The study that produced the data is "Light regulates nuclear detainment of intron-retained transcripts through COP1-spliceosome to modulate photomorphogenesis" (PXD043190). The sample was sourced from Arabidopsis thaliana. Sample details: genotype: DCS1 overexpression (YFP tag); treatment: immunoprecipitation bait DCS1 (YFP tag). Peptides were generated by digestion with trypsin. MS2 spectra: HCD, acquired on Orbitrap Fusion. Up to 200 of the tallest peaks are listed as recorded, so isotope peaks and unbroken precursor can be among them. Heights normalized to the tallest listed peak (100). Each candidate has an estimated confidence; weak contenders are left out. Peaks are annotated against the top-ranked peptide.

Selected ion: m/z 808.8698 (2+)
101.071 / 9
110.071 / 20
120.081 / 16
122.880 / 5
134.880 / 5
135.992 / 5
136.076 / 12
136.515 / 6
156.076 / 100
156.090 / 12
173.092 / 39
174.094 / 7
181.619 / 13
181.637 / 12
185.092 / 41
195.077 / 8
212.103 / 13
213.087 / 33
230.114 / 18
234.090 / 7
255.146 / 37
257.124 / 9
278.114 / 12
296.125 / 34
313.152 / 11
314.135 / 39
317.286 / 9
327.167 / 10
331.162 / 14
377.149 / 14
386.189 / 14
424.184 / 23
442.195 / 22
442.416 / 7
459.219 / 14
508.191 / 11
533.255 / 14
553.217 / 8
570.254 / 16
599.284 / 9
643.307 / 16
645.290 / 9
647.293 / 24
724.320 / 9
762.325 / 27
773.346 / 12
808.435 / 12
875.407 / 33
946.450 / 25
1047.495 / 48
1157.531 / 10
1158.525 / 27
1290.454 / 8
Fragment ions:
101.07 → Imm-Q
110.07 → Imm-H
120.08 → Imm-F
156.08 → y1
173.09 → internal TA
174.09 → internal TA M+1
185.09 → a2
195.08 → b2-H2O
212.10 → internal TQ-H2O
213.09 → b2
230.11 → internal TQ
255.15 → y2
257.12 → internal QQ
296.13 → b3-H2O
314.14 → b3
327.17 → internal PTQ
377.15 → internal DNF
386.19 → y3
424.18 → b4-H2O
442.20 → b4
459.22 → internal TQQT
533.26 → y4
553.22 → b5-NH3
570.25 → b5
643.31 → y11-H2O^2
647.29 → y5
724.32 → b7-H2O
762.33 → y6
875.41 → y7
946.45 → y8
1047.50 → y9
1157.53 → y10-H2O
1158.53 → y10-NH3
Peptide call: DPTQQTAIDNFMVH
Estimated probability: 99%
PTMs: none | Precursor mass error: -3.1 ppm | Share of listed intensity explained: 80% | Peptide ends: one end was not made by the enzyme